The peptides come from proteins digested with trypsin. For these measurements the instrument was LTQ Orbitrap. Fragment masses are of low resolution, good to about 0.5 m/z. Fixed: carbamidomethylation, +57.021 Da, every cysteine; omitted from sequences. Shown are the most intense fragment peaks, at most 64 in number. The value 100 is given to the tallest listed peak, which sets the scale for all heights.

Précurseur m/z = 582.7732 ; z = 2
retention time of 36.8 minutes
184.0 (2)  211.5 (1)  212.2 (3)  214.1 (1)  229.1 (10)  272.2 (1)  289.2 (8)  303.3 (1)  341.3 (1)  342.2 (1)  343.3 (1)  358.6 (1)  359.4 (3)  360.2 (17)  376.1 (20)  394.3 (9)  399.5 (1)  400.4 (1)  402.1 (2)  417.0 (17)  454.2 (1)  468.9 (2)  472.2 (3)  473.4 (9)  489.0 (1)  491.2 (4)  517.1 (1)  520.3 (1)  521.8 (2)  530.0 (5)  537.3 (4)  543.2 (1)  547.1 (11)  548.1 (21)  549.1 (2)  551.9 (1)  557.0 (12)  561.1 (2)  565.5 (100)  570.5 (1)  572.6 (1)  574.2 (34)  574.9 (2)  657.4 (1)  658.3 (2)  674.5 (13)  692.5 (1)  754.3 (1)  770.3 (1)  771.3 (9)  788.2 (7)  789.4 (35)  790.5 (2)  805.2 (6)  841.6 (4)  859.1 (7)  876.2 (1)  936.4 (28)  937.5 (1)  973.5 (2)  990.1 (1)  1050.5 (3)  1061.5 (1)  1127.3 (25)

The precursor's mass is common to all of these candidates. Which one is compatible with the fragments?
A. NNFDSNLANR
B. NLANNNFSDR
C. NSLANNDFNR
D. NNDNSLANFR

A - NNFDSNLANR.

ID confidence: 0.99
Ion assignments:
y2: 289.2
y3: 360.2
y4: 473.4
y6: 674.5
y7: 789.4
y8: 936.4
y9: 1050.5
b2: 229.1
b3: 376.1
b4: 491.2
b7: 805.2
y7-18: 771.3
b2-17: 212.2
b3-17: 359.4
b5-17: 561.1
b7-17: 788.2
precursor-18(2+): 574.2
y7 iso1: 790.5
y8 iso1: 937.5